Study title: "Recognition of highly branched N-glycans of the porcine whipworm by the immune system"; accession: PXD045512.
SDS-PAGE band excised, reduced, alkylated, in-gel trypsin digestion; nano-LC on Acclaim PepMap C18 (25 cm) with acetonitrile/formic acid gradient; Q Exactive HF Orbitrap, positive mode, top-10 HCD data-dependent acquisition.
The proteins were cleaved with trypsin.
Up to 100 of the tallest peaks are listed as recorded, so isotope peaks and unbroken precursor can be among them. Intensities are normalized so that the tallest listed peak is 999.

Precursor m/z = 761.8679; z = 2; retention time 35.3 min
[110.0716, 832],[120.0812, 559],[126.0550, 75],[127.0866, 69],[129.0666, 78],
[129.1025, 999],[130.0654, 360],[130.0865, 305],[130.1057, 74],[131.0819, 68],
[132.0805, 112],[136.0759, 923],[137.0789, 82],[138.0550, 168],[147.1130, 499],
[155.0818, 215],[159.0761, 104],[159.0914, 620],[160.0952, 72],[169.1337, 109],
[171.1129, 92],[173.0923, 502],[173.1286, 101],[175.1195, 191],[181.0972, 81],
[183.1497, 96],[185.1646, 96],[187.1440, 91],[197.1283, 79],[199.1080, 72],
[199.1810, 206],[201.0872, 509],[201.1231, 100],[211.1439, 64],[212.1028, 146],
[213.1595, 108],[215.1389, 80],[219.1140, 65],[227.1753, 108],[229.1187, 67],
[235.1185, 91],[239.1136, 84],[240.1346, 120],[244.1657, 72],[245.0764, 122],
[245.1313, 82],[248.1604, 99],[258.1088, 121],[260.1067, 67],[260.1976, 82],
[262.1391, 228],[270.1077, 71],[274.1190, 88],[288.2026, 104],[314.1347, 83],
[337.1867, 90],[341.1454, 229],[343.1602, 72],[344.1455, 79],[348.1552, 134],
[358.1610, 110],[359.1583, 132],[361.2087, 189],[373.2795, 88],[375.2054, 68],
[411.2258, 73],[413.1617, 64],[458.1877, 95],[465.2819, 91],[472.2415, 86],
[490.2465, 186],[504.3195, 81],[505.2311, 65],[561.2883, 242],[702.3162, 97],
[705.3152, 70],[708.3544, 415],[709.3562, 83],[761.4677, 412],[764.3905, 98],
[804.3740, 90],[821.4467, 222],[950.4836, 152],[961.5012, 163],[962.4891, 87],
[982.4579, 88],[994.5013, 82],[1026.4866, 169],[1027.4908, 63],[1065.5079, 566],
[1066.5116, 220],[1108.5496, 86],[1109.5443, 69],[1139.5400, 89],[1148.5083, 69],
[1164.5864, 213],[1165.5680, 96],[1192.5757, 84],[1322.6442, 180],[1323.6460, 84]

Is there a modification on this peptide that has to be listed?
Negative.

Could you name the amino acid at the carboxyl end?
K (lysine).

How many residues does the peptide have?
A total of 14 residues.

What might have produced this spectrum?
AEGTVDEIFAEVDK
Probability correct: 0.99

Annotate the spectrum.
120.0812,immonium F
129.1025,y1-H2O
130.0865,y1-NH3
130.1057,y1-H2O iso1
147.1130,y1
173.0923,a2
201.0872,b2
258.1088,b3
262.1391,y2
341.1454,b4-H2O
344.1455,int. VDE
348.1552,int. FAE
358.1610,int. DEI
359.1583,b4
361.2087,y3
411.2258,y7++
472.2415,y4-H2O
490.2465,y4
505.2311,int. DEIF
561.2883,y5
708.3544,y6
709.3562,y6 iso1
821.4467,y7
950.4836,y8
1065.5079,y9
1066.5116,y9 iso1
1164.5864,y10
1322.6442,y12
1323.6460,y12 iso1

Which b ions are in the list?
b2, b3 and b4.